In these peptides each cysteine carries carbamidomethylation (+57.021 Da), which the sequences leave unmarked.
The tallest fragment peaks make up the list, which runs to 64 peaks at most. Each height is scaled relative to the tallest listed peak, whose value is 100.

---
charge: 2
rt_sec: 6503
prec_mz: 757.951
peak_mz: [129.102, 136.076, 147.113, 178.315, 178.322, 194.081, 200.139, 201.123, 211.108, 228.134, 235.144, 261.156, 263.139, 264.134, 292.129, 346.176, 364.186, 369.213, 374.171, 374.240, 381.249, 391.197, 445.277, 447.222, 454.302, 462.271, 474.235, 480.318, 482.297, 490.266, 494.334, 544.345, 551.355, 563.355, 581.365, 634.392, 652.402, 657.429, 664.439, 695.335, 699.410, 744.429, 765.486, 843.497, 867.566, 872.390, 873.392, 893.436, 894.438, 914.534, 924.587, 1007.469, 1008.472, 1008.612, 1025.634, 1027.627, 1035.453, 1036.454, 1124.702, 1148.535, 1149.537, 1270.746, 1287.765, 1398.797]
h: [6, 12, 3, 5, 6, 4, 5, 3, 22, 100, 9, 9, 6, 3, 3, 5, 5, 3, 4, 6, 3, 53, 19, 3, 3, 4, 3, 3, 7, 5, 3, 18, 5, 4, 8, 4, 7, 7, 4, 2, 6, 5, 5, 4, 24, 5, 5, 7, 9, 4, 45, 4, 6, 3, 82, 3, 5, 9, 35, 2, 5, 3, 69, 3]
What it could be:
#1 VQYVTGPLIVALNK - very strong, 99%
Modified residues: none | Calculated mass: 1513.8868 Da | Intensity explained: 80% | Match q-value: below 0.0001 | Order not shown by the fragments: V1-Q2, P7-L8
Ion assignments: [(129.102, "y(1)-18"), (136.076, "imm Y"), (147.113, "y(1)"), (200.139, "a(2)"), (201.123, "internal VT"), (211.108, "b(2)-17"), (228.134, "b(2)"), (235.144, "internal YV-28"), (261.156, "y(2)"), (263.139, "internal YV"), (264.134, "internal QY-28"), (292.129, "internal QY"), (346.176, "internal YVT-18"), (364.186, "internal YVT"), (369.213, "internal TGPL"), (374.171, "b(3)-17"), (374.240, "y(3)"), (381.249, "internal GPLI"), (391.197, "b(3)"), (445.277, "y(4)"), (462.271, "a(4)"), (490.266, "b(4)"), (494.334, "internal PLIVA"), (544.345, "y(5)"), (657.429, "y(6)"), (699.410, "y(13)-18^2"), (867.566, "y(8)"), (924.587, "y(9)"), (1008.612, "y(10)-17"), (1025.634, "y(10)"), (1124.702, "y(11)"), (1270.746, "y(12)-17"), (1287.765, "y(12)"), (1398.797, "y(13)-17")]

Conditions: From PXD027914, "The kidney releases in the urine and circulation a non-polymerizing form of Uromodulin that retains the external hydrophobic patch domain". The sample: organism: Homo sapiens; method: Orbitrap Fusion Lumos, trypsin digest, EThcD. Proteolysis: trypsin. The fragmentation method was HCD.